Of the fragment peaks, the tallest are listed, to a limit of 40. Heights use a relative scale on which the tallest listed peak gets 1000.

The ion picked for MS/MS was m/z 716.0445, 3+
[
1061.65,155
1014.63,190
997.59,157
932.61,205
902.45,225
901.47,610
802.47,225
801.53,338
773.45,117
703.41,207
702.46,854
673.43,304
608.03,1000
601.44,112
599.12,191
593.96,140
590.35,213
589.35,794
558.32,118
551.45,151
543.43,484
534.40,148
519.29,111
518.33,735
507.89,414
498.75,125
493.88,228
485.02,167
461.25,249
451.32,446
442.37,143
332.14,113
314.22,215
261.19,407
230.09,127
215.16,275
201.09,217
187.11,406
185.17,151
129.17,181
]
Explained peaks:
- 261.19: y2
- 461.25: y4
- 518.33: y5
- 589.35: y6
- 702.46: y7
- 801.53: y8
- 932.61: y9
- 1061.65: y10
- 201.09: b2
- 601.44: b5
- 901.47: b8
- 451.32: b8++
- 1014.63: b9
- 507.89: b9++
- 543.43: b10++
- 608.03: b11++
- 673.43: b12++
- 129.17: y1-H2O
- 997.59: b9-NH3
- 534.40: b10-H2O++
- 773.45: b7 or y15++
- 519.29: y5 13C
- 590.35: y6 13C
- 703.41: y7 13C
- 802.47: y8 13C
- 902.45: b8 13C
Rank 1: VTDRETAQIAEMVLAGSINK - 99%
Mods: none; Formula: C90H156N26O32S; Theoretical neutral mass: 2145.1100 Da; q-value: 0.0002; Measured neutral mass: 2145.112 Da; Order taken from the database: V1-T2, D3-E5, T6-Q8, S17-I18, N19-K20

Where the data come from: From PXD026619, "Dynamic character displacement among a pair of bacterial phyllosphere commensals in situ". Organisms in this study: Rhizobium sp. Leaf68 and Sphingomonas sp. Leaf257. Peptides were produced with trypsin as the protease. Instrument used: Orbitrap Fusion. Fragmentation used: HCD. Low-resolution MS/MS; allow 0.5 m/z on fragment masses.